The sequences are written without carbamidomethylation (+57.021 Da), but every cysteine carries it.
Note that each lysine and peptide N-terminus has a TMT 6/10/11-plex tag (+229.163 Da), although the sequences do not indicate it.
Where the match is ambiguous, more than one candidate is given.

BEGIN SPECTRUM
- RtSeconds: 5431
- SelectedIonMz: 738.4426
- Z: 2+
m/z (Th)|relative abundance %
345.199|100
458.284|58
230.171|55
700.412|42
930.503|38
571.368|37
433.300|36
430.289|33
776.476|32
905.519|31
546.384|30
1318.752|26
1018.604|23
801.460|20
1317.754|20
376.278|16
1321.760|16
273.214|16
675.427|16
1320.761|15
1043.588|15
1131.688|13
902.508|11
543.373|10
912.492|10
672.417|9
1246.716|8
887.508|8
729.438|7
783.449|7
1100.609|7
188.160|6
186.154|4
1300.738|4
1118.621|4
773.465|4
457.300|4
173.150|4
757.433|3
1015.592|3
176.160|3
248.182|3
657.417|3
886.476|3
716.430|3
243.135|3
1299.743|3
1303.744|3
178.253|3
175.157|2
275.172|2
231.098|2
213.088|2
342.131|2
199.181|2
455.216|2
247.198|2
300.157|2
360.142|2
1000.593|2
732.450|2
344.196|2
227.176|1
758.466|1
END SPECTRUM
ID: DIIETELGK
Confidence: firm
Mods: only the fixed ones
Mass error: +3.9 ppm
Intensity explained: 81%
From protein: DUF1573 domain-containing protein (Dhaf_0391, B8G1T5)
Precursor neutral mass: 1474.871 Da
Peak identities:
m/z 376.278: y1
m/z 433.300: y2
m/z 546.384: y3
m/z 675.427: y4
m/z 776.476: y5
m/z 905.519: y6
m/z 1018.604: y7
m/z 1131.688: y8
m/z 345.199: b1
m/z 458.284: b2
m/z 571.368: b3
m/z 700.412: b4
m/z 801.460: b5
m/z 930.503: b6
m/z 1043.588: b7
m/z 1100.609: b8
m/z 657.417: y4-H2O
m/z 758.466: y5-H2O
m/z 887.508: y6-H2O
m/z 1000.593: y7-H2O
m/z 783.449: b5-H2O
m/z 912.492: b6-H2O
m/z 430.289: a2
m/z 543.373: a3
m/z 672.417: a4
m/z 773.465: a5
m/z 902.508: a6
m/z 1015.592: a7
m/z 729.438: parent-H2O++
m/z 199.181: internal II-CO
m/z 213.088: internal ET-H2O
m/z 227.176: internal II
m/z 231.098: internal ET
m/z 243.135: internal IE
m/z 300.157: internal ELG
m/z 342.131: internal ETE-H2O
m/z 360.142: internal ETE
m/z 230.171: tag ion

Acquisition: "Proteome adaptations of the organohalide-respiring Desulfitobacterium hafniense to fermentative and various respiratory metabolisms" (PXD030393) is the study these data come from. Biological source: Desulfitobacterium hafniense DCB-2. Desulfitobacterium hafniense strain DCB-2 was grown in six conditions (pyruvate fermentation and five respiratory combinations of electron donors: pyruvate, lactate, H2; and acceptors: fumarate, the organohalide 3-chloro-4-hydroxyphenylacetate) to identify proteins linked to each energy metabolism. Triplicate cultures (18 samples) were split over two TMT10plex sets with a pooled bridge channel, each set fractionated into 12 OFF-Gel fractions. Sample conditions: strain: DCB-2; material: cells; extract: OFF-Gel peptide fraction; fraction: 01. Proteins were digested with trypsin. Run on Orbitrap Fusion Lumos, fragmented with HCD.